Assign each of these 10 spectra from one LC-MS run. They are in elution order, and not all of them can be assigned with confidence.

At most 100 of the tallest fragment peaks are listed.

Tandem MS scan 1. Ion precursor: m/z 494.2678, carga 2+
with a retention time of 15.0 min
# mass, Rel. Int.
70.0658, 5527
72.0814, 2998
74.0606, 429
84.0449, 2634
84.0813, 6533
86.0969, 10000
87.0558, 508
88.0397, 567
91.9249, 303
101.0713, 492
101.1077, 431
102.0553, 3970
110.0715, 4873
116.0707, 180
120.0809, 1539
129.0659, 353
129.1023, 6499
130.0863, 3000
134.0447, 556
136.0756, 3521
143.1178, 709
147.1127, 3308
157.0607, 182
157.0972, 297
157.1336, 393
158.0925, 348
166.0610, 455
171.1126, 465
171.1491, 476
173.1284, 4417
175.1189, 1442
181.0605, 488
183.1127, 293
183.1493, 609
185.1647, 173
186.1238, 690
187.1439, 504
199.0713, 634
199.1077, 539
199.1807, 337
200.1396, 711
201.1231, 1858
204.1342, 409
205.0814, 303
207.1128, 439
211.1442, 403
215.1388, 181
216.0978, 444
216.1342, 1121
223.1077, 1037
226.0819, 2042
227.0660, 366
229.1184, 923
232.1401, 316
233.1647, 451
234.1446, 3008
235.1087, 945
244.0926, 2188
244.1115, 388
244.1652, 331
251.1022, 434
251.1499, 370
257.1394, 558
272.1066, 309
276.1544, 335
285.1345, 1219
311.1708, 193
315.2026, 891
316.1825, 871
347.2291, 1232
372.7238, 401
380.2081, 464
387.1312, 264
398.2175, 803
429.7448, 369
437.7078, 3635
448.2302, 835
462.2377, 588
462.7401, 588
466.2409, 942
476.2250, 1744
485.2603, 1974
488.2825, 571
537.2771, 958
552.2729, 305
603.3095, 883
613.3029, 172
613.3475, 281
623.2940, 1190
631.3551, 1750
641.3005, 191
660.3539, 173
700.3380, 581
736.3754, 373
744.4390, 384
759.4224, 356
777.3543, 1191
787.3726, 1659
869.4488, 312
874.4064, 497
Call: ENIHFLSK
Estimated confidence: 0.85
Lower-ranked matches: something else - 0.15
Modified residues: none
Chemical formula: C45H70N12O13
Order taken from the database: H4-F5
Matched peaks:
imm L/I	86.0969
imm K-NH3	84.0813
y1-H2O+	129.1023
imm H	110.0715
a1+	102.0553
y1+	147.1127
y2+	234.1446
y1-NH3+	130.0863
imm E-H2O	84.0449
b2+	244.0926
b2-H2O+	226.0819
precursor-H2O++	485.2603
y5+	631.3551
b4-H2O+	476.2250
imm F	120.0809
y3+	347.2291
b5-H2O+	623.2940
y2-H2O+	216.1342
y5++	316.1825
internal IHF	398.2175
imm N	87.0558
a2+	216.0978
imm K	101.1077
y6++	372.7238
y6+	744.4390
b6-H2O+	736.3754
y7++	429.7448
b2-NH3+	227.0660
y5-H2O+	613.3475
b5+	641.3005

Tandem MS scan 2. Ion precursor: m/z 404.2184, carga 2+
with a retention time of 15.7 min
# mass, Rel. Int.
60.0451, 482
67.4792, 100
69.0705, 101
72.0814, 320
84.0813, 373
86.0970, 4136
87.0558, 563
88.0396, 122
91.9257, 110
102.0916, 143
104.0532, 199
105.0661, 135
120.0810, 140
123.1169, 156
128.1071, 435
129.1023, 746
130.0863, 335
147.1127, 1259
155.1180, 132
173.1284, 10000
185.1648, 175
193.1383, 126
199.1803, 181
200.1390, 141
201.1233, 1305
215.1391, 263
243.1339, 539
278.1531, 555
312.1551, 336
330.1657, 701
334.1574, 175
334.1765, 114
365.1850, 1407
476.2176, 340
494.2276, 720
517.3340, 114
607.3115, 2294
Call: unknown

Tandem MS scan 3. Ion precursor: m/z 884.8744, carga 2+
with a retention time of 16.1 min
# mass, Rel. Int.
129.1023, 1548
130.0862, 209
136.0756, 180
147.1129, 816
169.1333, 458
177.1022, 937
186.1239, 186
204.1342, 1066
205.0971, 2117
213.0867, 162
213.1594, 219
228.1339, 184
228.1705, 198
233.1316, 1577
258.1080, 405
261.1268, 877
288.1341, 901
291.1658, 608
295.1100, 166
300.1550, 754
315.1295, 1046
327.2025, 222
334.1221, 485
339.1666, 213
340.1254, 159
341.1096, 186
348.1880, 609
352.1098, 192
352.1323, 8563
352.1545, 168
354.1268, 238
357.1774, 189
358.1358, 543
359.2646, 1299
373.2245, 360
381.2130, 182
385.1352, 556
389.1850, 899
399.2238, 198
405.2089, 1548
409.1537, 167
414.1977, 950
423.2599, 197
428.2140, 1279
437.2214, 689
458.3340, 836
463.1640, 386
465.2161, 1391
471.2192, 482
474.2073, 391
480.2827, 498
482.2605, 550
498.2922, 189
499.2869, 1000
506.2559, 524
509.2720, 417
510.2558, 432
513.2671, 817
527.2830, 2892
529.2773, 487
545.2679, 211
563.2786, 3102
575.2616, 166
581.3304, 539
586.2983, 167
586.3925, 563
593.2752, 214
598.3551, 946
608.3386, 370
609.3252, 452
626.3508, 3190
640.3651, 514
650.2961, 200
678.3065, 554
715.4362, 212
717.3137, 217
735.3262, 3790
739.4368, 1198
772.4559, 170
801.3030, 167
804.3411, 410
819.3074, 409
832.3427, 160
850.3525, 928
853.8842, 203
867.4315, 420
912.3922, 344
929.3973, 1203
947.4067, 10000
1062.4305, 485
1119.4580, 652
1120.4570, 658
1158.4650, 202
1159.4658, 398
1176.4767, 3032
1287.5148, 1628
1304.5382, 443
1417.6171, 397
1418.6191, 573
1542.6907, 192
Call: not identified

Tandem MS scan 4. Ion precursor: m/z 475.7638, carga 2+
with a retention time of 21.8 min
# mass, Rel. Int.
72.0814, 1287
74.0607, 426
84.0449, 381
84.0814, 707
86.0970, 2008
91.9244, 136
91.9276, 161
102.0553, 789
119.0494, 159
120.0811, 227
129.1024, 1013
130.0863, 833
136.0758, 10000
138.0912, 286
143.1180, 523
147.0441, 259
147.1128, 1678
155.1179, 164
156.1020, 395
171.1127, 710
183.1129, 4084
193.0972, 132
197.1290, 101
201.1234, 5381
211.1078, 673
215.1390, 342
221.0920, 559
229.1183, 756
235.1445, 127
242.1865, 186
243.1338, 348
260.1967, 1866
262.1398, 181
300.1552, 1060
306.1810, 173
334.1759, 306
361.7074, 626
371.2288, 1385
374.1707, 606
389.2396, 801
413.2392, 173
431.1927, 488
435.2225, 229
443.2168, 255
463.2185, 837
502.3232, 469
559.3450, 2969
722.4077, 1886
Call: EVYGIEIK
Estimated confidence: 0.95
Modified residues: none
Chemical formula: C44H71N9O14
Order taken from the database: E1-V2
Matched peaks:
imm Y	136.0758
a2+	201.1234
y5+	559.3450
imm L/I	86.0970
y6+	722.4077
y2+	260.1967
y1+	147.1128
y3-H2O+	371.2288
imm V	72.0814
internal GIE	300.1552
y1-H2O+	129.1024
internal YGIE	463.2185
y1-NH3+	130.0863
y3+	389.2396
a1+	102.0553
b2+	229.1183
internal GI	171.1127
imm K-NH3	84.0814
b2-H2O+	211.1078
y6++	361.7074
b3-H2O+	374.1707
internal YG	221.0920
internal GI-CO	143.1180
b4-H2O+	431.1927
y4+	502.3232
imm E-H2O	84.0449
internal IE	243.1338
internal IE-CO	215.1390
internal YGI	334.1759
y2-H2O+	242.1865
internal GIEI	413.2392
internal YG-CO	193.0972

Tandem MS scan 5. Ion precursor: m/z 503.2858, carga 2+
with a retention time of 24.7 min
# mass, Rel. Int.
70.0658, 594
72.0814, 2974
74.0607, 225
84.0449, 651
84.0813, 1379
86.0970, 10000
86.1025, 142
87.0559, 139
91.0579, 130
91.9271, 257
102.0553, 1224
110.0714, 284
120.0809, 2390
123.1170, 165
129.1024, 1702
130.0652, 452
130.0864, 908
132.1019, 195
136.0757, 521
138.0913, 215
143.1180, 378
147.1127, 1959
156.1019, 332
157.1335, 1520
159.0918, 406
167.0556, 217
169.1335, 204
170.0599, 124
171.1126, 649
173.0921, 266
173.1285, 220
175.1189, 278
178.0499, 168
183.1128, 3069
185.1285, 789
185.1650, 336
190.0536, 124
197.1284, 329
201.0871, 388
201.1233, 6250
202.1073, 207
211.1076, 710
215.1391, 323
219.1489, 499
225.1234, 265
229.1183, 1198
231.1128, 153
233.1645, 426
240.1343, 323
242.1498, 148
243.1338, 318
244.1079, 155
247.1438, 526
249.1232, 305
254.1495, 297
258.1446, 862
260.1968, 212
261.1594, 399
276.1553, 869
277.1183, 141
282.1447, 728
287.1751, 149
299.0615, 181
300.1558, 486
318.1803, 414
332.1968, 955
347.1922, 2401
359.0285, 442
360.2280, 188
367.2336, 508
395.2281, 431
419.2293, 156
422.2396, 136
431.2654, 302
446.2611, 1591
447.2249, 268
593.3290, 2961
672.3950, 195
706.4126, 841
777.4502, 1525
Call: EVALFVAEK
Estimated confidence: 0.99
Modified residues: none
Chemical formula: C47H76N10O14
Order taken from the database: E1-V2
Matched peaks:
imm L/I	86.0970
a2+	201.1233
imm V	72.0814
y5+	593.3290
y3+	347.1922
imm F	120.0809
y1+	147.1127
y1-H2O+	129.1024
y4+	446.2611
y7+	777.4502
internal AL-CO	157.1335
imm K-NH3	84.0813
a1+	102.0553
b2+	229.1183
internal ALF	332.1968
y1-NH3+	130.0864
y2+	276.1553
y2-H2O+	258.1446
y6+	706.4126
internal AL	185.1285
b3-H2O+	282.1447
b2-H2O+	211.1076
imm E-H2O	84.0449
internal VA	171.1126
internal FV	247.1438
internal FV-CO	219.1489
b3+	300.1558
b4-H2O+	395.2281
internal LF-CO	233.1645
internal FVA	318.1803
internal LF	261.1594
internal AE	201.0871
internal VA-CO	143.1180
internal VALF	431.2654
internal FVAE	447.2249
internal AE-CO	173.0921
internal LFV	360.2280

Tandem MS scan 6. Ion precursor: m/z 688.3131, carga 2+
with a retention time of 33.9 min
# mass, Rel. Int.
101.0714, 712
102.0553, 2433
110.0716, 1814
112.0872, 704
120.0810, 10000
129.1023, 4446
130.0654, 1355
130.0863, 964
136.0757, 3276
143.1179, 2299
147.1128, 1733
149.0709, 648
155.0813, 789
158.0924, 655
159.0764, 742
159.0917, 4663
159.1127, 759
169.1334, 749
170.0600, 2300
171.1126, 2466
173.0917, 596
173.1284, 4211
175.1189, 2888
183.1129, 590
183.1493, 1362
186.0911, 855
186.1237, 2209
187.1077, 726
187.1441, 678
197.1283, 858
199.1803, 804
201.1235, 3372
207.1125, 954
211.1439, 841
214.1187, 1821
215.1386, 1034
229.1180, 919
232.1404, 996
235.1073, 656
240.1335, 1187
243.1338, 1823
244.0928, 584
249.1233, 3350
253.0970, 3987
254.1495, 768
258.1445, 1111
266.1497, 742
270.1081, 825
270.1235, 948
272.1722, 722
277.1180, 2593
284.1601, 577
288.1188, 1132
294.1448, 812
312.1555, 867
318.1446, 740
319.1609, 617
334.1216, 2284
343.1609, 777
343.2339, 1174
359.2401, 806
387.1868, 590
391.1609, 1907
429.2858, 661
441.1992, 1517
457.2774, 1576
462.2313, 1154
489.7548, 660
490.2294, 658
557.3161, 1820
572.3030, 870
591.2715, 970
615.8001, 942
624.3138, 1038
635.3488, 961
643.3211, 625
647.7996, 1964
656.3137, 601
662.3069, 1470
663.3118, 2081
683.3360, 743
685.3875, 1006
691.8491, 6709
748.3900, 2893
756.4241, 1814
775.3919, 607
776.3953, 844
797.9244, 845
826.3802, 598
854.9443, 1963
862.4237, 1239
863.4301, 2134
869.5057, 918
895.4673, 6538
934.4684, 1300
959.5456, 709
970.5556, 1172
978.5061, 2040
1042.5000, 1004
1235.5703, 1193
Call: WM(ox)M(ox)PYFELAR
Estimated confidence: 0.60
Lower-ranked matches: something else - 0.40
Matched peaks:
imm F	120.0810
y7+	895.4673
imm W	159.0917
imm Y	136.0757
y1+	175.1189
imm E	102.0553
b2+	334.1216
y8-CH4SO+	978.5061
y8+	1042.5000
y5+	635.3488
b2-CH4SO+	270.1235
y3+	359.2401
imm R-NH3	112.0872
y1-NH3+	158.0924
precursor-CH4SO++	656.3137

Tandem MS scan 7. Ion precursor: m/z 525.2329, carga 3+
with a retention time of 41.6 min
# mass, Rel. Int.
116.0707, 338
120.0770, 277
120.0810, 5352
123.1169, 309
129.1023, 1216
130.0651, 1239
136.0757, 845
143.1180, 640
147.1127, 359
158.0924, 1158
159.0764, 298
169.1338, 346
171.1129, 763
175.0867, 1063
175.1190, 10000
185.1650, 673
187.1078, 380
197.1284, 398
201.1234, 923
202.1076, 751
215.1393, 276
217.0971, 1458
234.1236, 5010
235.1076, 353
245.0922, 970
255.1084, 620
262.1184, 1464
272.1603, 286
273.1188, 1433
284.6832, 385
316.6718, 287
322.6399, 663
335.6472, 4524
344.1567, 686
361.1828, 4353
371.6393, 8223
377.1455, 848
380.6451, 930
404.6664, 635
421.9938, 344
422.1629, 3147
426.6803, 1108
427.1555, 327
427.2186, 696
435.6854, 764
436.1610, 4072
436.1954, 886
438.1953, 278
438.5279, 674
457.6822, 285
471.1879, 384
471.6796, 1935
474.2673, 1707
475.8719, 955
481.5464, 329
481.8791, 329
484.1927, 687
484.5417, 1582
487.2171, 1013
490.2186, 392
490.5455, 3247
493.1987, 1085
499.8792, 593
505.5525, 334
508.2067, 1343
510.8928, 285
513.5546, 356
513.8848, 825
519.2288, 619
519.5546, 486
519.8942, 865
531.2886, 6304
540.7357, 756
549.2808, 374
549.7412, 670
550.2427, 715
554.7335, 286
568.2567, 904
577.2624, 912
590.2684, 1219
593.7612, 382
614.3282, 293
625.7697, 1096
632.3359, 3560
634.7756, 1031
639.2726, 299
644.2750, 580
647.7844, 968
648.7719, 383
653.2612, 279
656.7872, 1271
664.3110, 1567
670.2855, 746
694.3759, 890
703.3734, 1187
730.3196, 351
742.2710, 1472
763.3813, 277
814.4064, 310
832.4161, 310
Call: unidentified

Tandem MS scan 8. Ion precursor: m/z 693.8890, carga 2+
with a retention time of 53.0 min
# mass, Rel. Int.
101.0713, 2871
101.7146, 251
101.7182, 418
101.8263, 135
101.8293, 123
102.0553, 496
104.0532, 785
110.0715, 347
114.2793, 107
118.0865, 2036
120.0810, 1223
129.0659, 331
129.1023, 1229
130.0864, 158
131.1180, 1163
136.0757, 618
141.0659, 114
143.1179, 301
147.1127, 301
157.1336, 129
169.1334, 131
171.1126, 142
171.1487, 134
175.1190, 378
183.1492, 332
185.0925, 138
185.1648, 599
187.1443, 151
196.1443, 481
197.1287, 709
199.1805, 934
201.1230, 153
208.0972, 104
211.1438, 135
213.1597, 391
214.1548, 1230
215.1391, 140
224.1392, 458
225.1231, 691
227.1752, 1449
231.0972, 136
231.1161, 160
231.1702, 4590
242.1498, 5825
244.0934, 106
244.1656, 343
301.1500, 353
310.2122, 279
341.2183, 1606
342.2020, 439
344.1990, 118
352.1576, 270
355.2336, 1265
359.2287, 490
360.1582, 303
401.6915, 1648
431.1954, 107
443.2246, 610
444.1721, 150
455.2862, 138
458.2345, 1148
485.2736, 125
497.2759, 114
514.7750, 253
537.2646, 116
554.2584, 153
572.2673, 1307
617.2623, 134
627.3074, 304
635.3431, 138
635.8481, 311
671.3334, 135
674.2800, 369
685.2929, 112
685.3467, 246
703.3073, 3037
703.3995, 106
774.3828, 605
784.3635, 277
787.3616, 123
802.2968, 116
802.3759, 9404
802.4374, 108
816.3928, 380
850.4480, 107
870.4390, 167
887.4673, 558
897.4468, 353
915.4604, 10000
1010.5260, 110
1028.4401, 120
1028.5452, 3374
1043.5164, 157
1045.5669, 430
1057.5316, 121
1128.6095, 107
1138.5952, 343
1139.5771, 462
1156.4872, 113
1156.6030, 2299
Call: KGDAAEMVILQLV
Estimated confidence: 0.99
Modified residues: none
Chemical formula: C61H107N15O19S
Order taken from the database: K1-D3
Matched peaks:
b9+	915.4604
b8+	802.3759
internal LQ	242.1498
y2+	231.1702
b10+	1028.5452
b7+	703.3073
imm Q	101.0713
b11+	1156.6030
y1+	118.0865
b8++	401.6915
y3-H2O+	341.2183
internal IL	227.1752
b6+	572.2673
internal ILQ	355.2336
internal LQ-CO	214.1548
b9++	458.2345
internal IL-CO	199.1805
imm M	104.0532
b5+	443.2246
a8+	774.3828
a9+	887.4673
imm E	102.0553
y3+	359.2287
b11-NH3+	1139.5771
y3-NH3+	342.2020
y2-H2O+	213.1597
b3+	301.1500
b9-H2O+	897.4468
b11-H2O+	1138.5952
internal EMV	360.1582
b8-H2O+	784.3635
b7++	352.1576
b10++	514.7750
internal MV	231.1161
b6-H2O+	554.2584
y4-NH3+	455.2862
b12++	635.3431
internal MVI	344.1990
b7-H2O+	685.2929
b10-H2O+	1010.5260
internal AEMV	431.1954
a11+	1128.6095
internal GDA	244.0934

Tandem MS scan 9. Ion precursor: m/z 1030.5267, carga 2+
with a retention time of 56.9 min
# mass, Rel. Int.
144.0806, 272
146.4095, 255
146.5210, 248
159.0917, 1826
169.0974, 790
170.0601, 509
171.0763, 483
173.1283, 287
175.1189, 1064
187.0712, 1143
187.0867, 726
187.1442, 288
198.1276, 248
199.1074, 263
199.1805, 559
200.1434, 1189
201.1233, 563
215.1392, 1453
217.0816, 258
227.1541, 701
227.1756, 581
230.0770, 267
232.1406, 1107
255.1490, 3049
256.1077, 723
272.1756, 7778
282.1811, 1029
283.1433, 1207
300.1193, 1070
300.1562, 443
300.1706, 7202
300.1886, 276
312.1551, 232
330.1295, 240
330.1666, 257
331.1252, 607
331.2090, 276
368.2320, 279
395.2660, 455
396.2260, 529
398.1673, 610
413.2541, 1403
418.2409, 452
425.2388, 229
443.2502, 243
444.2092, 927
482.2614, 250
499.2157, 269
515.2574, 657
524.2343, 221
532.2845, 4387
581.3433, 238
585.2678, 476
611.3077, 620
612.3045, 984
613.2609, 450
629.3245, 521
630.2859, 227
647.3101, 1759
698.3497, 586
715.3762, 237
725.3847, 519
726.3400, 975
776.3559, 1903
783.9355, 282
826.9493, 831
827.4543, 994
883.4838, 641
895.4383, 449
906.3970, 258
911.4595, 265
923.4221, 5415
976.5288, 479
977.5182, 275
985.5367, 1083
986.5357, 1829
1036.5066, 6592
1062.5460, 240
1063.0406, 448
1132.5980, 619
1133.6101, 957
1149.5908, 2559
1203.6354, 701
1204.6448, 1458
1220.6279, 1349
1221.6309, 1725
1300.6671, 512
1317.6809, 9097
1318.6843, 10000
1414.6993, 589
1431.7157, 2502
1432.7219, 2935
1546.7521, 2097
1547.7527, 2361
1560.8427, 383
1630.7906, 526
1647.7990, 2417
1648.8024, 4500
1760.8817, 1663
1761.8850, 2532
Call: unassigned

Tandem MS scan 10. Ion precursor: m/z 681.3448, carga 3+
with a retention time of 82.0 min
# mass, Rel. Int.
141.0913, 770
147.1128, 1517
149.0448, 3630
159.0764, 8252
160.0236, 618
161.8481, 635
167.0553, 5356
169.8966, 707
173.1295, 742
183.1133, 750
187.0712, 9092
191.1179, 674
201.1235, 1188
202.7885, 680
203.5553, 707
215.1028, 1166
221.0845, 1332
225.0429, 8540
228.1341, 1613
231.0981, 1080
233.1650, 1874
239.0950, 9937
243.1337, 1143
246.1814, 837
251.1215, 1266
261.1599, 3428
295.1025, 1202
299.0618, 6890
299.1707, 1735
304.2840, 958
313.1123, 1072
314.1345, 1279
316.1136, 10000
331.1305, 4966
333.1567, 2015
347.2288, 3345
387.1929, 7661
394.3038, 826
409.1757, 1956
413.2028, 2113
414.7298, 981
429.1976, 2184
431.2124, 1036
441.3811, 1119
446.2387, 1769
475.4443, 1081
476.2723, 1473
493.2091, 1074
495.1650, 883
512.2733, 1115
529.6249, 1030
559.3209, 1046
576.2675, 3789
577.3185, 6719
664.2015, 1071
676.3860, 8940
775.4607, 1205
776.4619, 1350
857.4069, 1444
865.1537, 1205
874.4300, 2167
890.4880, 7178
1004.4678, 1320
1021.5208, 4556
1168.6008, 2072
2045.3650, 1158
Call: DAELFLNAFMDVVTETVK
Estimated confidence: 0.99
Modified residues: none
Chemical formula: C92H144N20O30S
Order taken from the database: D1-A2, L6-A8
Matched peaks:
b3+	316.1136
b2+	187.0712
y6+	676.3860
a2+	159.0764
y8+	890.4880
y5+	577.3185
y9+	1021.5208
b5+	576.2675
internal LF	261.1599
y3+	347.2288
b4+	429.1976
b8+	874.4300
y10+	1168.6008
internal NAF	333.1567
internal LF-CO	233.1650
internal FLNA	446.2387
internal LNA	299.1707
internal LN	228.1341
y1+	147.1128
y4+	476.2723
b8-NH3+	857.4069
b9-NH3+	1004.4678
y7+	775.4607
internal VT	201.1235
internal DV	215.1028
internal EL	243.1337
internal TE	231.0981
internal FMDV	493.2091
internal VTET	431.2124
y2+	246.1814
internal VT-H2O	183.1133
internal VT-CO	173.1295

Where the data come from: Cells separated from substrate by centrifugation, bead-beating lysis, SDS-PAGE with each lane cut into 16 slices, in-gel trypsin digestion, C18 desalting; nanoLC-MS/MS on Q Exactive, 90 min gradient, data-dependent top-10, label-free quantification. Conditions of this sample: organism: SEM1b microbial consortium (Ruminiclostridium thermocellum, Coprothermobacter proteolyticus, Methanothermobacter thermautotrophicus and others); material: cells from culture; medium: spruce cellulose medium; time: 13 h. Proteolysis: trypsin. Setup: Q Exactive, HCD.